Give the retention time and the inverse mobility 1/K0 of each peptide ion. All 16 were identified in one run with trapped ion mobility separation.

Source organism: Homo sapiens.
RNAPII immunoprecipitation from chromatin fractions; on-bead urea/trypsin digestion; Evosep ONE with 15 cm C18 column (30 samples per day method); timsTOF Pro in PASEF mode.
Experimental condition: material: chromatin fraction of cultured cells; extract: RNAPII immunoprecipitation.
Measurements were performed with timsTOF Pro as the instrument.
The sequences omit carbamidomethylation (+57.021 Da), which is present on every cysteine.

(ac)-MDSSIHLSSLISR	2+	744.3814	34.1	1.015
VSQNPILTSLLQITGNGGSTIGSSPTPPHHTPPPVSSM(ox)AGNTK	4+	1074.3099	39.1	1.121
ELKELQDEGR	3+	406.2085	11.2	0.739
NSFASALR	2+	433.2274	17.4	0.787
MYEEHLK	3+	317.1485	9.3	0.647
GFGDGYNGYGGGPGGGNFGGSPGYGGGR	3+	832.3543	24.3	0.887
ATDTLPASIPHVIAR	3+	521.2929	25.1	0.850
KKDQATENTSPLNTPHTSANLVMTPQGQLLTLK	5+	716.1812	27.4	0.961
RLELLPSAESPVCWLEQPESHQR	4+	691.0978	33.9	0.917
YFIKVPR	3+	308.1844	19.1	0.684
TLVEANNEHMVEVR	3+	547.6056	17.1	0.863
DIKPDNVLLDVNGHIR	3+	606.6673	27.1	0.900
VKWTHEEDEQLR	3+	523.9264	12.2	0.777
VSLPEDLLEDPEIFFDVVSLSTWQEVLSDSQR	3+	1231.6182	43.0	1.169
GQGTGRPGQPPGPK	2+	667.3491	6.0	0.882
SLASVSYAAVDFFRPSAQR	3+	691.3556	35.4	0.906